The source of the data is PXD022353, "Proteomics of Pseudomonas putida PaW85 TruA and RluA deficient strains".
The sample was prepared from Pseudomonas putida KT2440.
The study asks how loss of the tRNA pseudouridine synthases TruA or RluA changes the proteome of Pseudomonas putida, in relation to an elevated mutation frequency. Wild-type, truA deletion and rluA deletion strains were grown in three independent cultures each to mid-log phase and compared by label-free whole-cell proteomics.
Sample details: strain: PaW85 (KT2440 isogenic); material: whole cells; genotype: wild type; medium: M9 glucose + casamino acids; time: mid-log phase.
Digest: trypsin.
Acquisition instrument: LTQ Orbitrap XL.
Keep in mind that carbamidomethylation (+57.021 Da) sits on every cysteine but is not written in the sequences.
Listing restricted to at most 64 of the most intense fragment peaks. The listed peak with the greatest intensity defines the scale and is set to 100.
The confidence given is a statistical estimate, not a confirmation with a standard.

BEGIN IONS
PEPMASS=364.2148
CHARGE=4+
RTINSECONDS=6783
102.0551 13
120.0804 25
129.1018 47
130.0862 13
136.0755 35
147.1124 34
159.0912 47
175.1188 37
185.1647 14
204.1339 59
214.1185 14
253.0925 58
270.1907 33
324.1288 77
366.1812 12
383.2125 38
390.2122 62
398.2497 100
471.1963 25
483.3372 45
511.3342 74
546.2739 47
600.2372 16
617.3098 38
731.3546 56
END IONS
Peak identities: 136.0755 [Imm-Y], 175.1188 [y(1)+], 214.1185 [internal VN], 270.1907 [b(2)+], 366.1812 [y(6)++], 383.2125 [y(3)+], 398.2497 [b(3)+], 483.3372 [a(4)+], 511.3342 [b(4)+], 546.2739 [y(4)+], 617.3098 [y(5)+], 731.3546 [y(6)+]
Proposed sequence: RLQLLVNAYAHR [99%]
Chemical formula: C65H108N22O16
Calculated monoisotopic mass: 1452.8314 Da
Explained intensity: 52%
Protein's organism: Pseudomonas putida
Precursor neutral mass: 1452.830 Da
Stretches of unproven order: R1-L2, L5-V6, A10-H11
Likely interfering peptide: DHAFEVWGK [z=3] - 147.1124 [y(1)+], 204.1339 [y(2)+], 253.0925 [b(2)+], 324.1288 [b(3)+], 390.2122 [y(3)+], 471.1963 [b(4)+], 600.2372 [b(5)+]